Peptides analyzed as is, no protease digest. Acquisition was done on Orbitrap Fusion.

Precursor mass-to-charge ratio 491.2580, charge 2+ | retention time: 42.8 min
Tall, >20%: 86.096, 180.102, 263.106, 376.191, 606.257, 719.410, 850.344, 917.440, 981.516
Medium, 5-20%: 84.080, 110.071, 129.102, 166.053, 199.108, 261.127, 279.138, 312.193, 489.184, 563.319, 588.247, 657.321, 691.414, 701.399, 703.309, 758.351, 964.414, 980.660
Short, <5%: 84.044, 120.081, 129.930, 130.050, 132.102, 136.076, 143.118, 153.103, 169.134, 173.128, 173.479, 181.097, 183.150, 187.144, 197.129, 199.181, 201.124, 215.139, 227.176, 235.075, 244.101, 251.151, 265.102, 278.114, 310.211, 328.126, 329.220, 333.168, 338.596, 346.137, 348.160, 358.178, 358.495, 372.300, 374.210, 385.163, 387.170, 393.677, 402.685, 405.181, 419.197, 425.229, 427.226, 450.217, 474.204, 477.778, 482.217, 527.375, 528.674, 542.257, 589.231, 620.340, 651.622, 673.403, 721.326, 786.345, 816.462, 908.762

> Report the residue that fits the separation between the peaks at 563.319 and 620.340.
The spacing of 57.021 matches glycine (G), whose residue mass is 57.021.

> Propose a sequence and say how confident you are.
KTLGYGVPM(+15.99) (0.90)

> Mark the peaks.
y1+ = 166.05, y2+ = 263.11, y4+ = 419.20, b5+ = 563.32, b6+ = 620.34, b7+ = 719.41, b8+ = 816.46, y2-CH4SO+ = 199.11, b7-H2O+ = 701.40, a7+ = 691.41, int(GYG) = 278.11, imm. K-NH3 = 84.08, imm. L/I = 86.10, imm. Y = 136.08

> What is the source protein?
Cytochrome c oxidase assembly protein COX16 homolog, mitochondrial (COX16, Q9P0S2), residues 14 to 22.

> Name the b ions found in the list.
b5, b6, b7 and b8.